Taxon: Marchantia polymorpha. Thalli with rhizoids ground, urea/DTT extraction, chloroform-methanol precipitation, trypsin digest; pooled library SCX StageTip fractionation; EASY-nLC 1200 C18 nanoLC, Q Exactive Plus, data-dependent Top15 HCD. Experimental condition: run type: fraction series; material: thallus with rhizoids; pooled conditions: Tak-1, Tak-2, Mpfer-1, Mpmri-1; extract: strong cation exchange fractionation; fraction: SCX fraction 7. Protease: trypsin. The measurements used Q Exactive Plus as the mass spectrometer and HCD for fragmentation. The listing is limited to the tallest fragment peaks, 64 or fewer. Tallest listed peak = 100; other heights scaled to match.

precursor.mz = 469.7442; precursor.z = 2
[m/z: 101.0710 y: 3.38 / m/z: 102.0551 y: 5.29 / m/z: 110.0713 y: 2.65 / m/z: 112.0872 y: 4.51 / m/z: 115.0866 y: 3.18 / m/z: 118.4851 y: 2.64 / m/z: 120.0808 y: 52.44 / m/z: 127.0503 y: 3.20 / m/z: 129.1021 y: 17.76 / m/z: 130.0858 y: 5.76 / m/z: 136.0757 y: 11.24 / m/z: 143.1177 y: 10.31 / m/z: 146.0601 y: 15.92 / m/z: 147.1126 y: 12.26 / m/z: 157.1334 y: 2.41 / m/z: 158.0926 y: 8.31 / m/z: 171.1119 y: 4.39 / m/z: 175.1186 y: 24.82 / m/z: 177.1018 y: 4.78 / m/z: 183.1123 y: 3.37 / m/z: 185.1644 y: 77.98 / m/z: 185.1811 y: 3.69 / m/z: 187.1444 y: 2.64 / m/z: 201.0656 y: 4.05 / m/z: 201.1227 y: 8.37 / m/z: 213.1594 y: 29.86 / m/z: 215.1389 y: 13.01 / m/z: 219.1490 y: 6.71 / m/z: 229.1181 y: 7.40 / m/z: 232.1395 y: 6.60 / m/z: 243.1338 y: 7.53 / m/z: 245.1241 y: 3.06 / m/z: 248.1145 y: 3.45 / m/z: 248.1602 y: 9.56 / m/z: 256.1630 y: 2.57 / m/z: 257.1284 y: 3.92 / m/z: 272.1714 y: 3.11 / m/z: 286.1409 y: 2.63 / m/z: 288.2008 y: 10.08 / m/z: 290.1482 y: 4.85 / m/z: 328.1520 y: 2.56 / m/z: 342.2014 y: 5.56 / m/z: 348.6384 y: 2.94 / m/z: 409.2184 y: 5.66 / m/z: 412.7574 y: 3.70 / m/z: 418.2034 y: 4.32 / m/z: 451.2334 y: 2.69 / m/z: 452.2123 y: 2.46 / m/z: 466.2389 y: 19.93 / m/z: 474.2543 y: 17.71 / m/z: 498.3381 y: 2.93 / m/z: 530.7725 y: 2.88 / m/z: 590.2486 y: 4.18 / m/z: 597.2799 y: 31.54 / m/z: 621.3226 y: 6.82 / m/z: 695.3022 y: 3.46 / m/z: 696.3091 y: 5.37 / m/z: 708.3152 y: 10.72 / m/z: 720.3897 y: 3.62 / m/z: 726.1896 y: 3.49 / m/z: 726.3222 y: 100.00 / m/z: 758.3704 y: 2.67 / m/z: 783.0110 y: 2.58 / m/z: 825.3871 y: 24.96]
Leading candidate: IVEMGFSR
Confidence: 0.99
PTMs: none
Elemental formula: C41H67N11O12S
Explained intensity: 62%
Order taken from the database: F6-S7
Peak identities:
- 726.3222: y_6
- 185.1644: a_2
- 120.0808: immonium F
- 597.2799: y_5
- 213.1594: b_2
- 825.3871: y_7
- 175.1186: y_1
- 466.2389: y_4
- 708.3152: y_6-H2O
- 201.1227: int VE-CO
- 158.0926: y_1-NH3
- 229.1181: int VE
- 409.2184: y_3
- 342.2014: b_3
- 102.0551: immonium E
- 112.0872: immonium R-NH3
- 245.1241: y_2-NH3